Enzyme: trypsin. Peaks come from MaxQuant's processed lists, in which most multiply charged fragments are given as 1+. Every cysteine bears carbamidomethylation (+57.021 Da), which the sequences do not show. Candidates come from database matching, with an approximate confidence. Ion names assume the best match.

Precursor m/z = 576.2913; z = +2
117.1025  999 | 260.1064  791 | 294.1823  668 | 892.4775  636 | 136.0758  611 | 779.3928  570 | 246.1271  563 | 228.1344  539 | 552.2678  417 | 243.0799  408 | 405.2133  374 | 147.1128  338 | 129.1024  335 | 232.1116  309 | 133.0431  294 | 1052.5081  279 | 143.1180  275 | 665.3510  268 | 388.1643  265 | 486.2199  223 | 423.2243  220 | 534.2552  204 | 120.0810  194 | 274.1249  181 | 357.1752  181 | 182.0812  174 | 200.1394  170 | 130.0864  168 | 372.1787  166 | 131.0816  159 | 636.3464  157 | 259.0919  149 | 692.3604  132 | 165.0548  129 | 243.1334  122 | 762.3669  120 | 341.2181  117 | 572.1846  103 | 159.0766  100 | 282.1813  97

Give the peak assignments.
y1 at 147.1128 | y2 at 294.1823 | y3 at 423.2243 | y4 at 552.2678 | y5 at 665.3510 | y6 at 779.3928 | y7 at 892.4775 | y8 at 1052.5081 | b2 at 260.1064 | y1-H2O at 129.1024 | y1-NH3 at 130.0864 | y3-H2O at 405.2133 | y4-H2O at 534.2552 | y6-NH3 at 762.3669 | a2 at 232.1116 | internal LN-CO at 200.1394 | internal LN at 228.1344 | internal IE at 243.1334 | internal EE at 259.0919 | internal LNI at 341.2181 | internal NIE at 357.1752 | internal IEE at 372.1787 | internal CLN at 388.1643 | internal NIEE at 486.2199 | imm. F at 120.0810 | imm. C(cam) at 133.0431

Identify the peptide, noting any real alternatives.
VCLNIEEFK
P(correct): 99%
Other contenders: n/a

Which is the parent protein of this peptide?
Dedicator of cytokinesis protein 1 isoform X1 (LOC118270288, A0A9R0DUZ3, Spodoptera frugiperda), residues 495 to 503 (other genes whose proteins hold it: 3).

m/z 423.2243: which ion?
m/z 423.2243 corresponds to y3, i.e. the last 3 residues (EFK), charge 1+.